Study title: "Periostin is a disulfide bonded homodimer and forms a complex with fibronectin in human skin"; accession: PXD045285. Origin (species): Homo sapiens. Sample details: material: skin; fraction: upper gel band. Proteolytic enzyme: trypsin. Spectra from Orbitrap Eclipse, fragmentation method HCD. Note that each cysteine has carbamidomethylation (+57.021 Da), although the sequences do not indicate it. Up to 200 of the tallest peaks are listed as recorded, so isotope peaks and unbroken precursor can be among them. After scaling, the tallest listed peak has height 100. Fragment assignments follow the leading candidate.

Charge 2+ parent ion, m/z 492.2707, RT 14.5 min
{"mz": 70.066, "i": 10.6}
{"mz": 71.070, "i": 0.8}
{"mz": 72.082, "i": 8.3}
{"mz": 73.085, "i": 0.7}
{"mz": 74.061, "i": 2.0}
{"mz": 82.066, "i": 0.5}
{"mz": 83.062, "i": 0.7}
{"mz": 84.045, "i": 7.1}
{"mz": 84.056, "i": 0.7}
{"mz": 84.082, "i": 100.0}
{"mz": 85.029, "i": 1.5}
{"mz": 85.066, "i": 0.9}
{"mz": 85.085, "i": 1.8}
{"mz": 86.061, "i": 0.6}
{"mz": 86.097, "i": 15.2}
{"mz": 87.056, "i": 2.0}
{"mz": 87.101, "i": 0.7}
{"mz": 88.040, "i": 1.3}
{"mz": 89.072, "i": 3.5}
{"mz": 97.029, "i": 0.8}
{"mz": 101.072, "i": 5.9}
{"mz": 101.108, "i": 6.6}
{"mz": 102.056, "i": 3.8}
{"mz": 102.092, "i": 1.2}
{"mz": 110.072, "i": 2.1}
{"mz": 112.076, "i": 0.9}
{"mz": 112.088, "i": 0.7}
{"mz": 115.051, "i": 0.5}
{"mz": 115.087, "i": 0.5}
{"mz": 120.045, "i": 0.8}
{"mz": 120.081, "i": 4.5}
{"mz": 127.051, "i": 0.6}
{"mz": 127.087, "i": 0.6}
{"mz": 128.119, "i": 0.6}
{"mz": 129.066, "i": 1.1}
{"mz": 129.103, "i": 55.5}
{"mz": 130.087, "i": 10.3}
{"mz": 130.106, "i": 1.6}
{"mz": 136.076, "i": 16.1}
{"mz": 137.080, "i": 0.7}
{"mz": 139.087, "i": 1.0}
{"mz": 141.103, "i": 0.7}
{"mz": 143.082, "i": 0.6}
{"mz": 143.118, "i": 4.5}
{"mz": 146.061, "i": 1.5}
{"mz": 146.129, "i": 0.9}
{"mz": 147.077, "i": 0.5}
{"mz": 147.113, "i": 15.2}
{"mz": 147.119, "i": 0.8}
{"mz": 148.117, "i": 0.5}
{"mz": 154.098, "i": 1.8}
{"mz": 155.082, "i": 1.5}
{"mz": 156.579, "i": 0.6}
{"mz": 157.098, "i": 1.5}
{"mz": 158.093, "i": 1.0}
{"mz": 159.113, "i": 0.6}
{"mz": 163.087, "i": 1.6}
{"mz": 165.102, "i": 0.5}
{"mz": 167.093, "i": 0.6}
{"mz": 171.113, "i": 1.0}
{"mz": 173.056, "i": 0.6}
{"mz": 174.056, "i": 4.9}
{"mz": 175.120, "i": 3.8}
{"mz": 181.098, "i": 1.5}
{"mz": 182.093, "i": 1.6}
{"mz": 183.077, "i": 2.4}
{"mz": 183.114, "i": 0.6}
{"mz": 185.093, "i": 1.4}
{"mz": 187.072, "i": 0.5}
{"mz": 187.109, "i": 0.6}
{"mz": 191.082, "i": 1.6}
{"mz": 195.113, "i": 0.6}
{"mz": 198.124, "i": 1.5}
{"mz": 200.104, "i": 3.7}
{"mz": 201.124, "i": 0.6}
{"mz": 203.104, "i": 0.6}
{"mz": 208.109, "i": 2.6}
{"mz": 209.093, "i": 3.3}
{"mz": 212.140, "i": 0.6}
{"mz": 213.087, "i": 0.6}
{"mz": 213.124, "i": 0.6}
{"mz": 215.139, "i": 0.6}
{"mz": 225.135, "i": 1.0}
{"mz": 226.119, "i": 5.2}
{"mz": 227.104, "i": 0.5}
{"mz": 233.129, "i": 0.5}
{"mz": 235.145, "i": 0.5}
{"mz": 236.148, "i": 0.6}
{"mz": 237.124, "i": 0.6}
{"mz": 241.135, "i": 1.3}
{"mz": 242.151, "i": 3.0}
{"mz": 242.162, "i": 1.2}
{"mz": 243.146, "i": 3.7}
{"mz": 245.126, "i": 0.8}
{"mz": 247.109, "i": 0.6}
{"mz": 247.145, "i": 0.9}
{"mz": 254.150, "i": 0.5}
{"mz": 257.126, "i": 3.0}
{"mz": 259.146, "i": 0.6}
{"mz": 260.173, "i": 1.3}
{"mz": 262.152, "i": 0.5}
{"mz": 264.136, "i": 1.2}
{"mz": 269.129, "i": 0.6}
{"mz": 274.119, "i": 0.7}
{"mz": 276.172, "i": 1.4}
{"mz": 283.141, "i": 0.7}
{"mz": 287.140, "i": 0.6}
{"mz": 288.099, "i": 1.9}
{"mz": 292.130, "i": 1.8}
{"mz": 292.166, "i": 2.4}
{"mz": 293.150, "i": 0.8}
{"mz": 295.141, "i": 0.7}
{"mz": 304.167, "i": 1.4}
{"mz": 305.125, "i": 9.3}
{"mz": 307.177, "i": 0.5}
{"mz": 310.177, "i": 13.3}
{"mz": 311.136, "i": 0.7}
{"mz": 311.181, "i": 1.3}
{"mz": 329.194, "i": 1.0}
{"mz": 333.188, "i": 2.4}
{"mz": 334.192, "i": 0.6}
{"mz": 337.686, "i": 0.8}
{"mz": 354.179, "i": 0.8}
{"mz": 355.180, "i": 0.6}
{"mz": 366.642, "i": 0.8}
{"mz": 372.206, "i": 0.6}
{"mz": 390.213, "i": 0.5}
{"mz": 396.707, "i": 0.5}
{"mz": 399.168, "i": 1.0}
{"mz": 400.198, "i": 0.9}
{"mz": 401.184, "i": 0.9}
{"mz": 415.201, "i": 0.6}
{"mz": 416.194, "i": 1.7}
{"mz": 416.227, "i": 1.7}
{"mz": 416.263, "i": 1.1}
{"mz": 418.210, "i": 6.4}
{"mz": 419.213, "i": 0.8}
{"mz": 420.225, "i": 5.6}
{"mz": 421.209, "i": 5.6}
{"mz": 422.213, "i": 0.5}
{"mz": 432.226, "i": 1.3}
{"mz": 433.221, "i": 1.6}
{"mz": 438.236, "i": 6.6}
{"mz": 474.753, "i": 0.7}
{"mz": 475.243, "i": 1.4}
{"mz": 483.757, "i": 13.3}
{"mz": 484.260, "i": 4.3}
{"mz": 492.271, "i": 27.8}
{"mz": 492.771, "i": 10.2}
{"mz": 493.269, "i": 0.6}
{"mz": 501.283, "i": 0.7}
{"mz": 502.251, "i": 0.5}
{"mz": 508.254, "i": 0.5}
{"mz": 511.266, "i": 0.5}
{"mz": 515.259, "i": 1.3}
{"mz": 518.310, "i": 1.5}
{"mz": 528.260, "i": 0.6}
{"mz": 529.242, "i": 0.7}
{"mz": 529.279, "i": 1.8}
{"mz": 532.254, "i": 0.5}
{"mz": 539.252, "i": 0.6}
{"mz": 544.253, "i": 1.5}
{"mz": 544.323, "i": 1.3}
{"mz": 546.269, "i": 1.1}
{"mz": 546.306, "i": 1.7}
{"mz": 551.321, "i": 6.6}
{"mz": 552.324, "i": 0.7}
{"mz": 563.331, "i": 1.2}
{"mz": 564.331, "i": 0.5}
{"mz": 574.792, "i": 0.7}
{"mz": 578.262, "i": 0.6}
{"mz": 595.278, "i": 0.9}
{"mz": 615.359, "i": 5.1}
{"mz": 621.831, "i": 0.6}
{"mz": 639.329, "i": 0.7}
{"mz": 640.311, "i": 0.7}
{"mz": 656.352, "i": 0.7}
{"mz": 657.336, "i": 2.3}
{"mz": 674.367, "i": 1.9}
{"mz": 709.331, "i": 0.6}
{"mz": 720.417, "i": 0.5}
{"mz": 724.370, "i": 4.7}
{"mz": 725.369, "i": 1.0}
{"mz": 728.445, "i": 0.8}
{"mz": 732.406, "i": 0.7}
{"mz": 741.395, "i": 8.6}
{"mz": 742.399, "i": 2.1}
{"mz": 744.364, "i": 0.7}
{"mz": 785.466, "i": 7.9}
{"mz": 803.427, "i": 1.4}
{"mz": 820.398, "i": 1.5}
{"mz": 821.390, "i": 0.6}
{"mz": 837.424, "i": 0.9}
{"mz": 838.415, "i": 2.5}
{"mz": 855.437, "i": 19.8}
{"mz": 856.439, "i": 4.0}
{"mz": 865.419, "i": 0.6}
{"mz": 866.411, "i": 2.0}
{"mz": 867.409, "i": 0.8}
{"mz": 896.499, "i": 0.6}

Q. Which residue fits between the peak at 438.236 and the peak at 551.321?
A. Gap 113.085: leucine or isoleucine (L/I), residue mass 113.084.

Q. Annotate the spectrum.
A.
* 147.11 = y1 +K
* 310.18 = y2 +Y
* 438.24 = y3 +Q
* 551.32 = y4 +I
* 741.40 = y5 +W(kyn)
* 855.44 = y6 +N
* 243.15 = b2 +KN
* 433.22 = b3 +W(kyn)
* 546.31 = b4 +I
* 674.37 = b5 +Q
* 337.69 = b5++
* 837.42 = b6 +Y
* 129.10 = y1-H2O
* 130.09 = y1-NH3
* 292.17 = y2-H2O
* 293.15 = y2-NH3
* 420.23 = y3-H2O
* 421.21 = y3-NH3
* 724.37 = y5-NH3
* 838.42 = y6-NH3
* 225.14 = b2-H2O
* 226.12 = b2-NH3
* 416.19 = b3-NH3
* 529.28 = b4-NH3
* 656.35 = b5-H2O
* 657.34 = b5-NH3
* 820.40 = b6-NH3
* 101.11 = a1
* 518.31 = a4
* 483.76 = parent-NH3++
* 492.27 = parent++
* 418.21 = int(NW(kyn)I)
* 432.23 = int(W(kyn)IQ)
* 546.27 = int(NW(kyn)IQ)
* 84.05 = imm(Q-NH3)
* 84.08 = imm(K-NH3)
* 86.10 = imm(L/I)
* 87.06 = imm(N)
* 101.07 = imm(Q)
* 136.08 = imm(Y)
* 85.09 = imm(K-NH3) M+1
* 87.10 = imm(L/I) M+1
* 130.11 = y1-H2O M+1
* 137.08 = imm(Y) M+1
* 148.12 = y1 M+1
* 311.18 = y2 M+1
* 419.21 = int(NW(kyn)I) M+1
* 422.21 = y3-NH3 M+1
* 484.26 = parent-NH3++ M+1
* 492.77 = parent++ M+1
* 493.27 = parent++ M+2
* 552.32 = y4 M+1
* 725.37 = y5-NH3 M+1
* 742.40 = y5 M+1
* 856.44 = y6 M+1

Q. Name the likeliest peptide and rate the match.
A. KNW(kyn)IQYK
Posterior probability: 90%
Other candidates: none close

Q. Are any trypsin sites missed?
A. 1, namely after K1.

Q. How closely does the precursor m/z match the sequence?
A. From the calculated m/z, 492.2691, an error of +3.3 ppm follows.